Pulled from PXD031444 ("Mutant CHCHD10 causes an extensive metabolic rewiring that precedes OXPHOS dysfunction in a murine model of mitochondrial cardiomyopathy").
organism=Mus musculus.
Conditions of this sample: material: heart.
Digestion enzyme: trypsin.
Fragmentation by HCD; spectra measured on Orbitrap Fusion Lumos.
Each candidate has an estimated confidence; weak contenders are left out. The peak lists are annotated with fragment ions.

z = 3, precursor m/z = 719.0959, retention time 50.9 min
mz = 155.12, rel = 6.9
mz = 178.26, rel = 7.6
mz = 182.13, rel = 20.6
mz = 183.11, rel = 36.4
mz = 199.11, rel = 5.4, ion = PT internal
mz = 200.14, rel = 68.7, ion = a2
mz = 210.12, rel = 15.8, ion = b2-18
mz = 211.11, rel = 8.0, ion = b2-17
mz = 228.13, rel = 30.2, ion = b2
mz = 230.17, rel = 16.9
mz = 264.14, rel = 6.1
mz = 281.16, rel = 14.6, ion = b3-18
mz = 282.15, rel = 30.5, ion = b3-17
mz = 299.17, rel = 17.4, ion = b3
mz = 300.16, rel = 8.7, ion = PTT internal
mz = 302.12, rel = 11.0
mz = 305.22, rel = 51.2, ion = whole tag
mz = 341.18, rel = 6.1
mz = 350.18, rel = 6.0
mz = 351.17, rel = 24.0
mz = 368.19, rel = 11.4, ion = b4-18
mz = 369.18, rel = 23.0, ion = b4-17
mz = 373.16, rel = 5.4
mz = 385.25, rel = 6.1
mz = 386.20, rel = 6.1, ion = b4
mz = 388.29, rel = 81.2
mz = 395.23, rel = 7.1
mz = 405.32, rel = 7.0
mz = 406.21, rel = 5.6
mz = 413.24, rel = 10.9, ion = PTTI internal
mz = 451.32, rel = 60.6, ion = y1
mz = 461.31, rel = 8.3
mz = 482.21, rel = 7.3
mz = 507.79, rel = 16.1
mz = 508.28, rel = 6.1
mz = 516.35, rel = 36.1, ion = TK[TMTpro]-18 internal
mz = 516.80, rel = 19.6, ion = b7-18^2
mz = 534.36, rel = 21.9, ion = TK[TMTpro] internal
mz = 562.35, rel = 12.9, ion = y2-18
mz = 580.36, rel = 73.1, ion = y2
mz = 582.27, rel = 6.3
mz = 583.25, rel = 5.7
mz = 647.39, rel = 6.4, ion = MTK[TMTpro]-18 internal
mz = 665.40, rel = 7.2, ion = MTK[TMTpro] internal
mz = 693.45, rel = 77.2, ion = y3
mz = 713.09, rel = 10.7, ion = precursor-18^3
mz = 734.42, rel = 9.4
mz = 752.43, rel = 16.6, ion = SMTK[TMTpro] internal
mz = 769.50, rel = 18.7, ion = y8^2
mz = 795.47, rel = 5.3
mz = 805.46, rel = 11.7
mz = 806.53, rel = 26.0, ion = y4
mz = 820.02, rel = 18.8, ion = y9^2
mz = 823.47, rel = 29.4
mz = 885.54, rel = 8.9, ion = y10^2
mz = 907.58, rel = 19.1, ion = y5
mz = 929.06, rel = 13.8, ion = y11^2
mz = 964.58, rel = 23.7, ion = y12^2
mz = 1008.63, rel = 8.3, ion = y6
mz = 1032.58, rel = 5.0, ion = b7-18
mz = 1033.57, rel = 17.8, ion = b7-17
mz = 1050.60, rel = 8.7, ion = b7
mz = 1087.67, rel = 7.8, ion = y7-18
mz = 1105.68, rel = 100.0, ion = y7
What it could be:
#1 QVASMTK[TMTpro]PTTIIEK[TMTpro]	0.99
Modifications: a TMTpro tag on K7 and a TMTpro tag on K14; Chemical formula: C83[13C]14H169N19[15N]4O28S; Intensity explained: 72%; Bonds covered: 12 of 13; Source protein: Fatty acid-binding protein, heart (Fabp3, P11404); Organism: Mus musculus; Order not shown by the fragments: Q1-V2